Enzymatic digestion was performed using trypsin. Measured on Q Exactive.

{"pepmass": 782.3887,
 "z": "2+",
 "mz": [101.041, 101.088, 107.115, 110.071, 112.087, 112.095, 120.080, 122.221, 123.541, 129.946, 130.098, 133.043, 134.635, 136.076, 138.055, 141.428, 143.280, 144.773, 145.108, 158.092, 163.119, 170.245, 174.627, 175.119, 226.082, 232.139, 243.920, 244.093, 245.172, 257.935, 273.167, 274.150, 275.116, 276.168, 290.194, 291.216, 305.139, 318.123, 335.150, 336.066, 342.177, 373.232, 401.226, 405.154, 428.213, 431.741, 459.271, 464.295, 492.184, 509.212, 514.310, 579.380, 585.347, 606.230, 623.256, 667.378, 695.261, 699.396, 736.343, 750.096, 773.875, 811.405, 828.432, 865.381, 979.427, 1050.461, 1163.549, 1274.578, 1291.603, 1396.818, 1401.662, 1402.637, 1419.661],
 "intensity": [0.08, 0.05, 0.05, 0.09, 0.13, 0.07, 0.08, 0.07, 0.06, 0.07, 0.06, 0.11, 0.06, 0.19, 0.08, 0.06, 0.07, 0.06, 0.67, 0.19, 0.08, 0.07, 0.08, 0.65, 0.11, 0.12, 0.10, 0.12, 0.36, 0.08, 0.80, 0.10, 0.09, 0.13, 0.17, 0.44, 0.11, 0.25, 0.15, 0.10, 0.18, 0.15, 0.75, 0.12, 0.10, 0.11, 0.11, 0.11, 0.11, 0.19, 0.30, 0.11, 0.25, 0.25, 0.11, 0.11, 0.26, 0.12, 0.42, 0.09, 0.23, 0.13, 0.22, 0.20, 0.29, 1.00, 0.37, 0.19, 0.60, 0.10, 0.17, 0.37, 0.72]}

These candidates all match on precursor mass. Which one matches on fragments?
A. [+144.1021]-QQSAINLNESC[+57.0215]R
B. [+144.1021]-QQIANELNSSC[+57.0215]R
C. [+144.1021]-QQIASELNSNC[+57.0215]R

Chosen: B ([+144.1021]-QQIANELNSSC[+57.0215]R). Matching b and y ions: 6 for A, 16 for B and 10 for C.

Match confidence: 99%
Ion assignments:
  175.119 y1
  335.150 y2
  509.212 y4
  623.256 y5
  736.343 y6
  865.381 y7
  979.427 y8
  1050.461 y9
  1163.549 y10
  1291.603 y11
  273.167 b1
  401.226 b2
  514.310 b3
  585.347 b4
  699.396 b5
  828.432 b6
  158.092 y1-17
  318.123 y2-17
  405.154 y3-17
  492.184 y4-17
  606.230 y5-17
  1274.578 y11-17
  811.405 b6-17
  245.172 a1
  373.232 a2
  773.875 parent-17^2+
  226.082 int(NE-18)
  244.093 int(NE)
  428.213 int(IANE)
  112.087 Imm-R-17
  133.043 Imm-C(cam)
  145.108 intact tag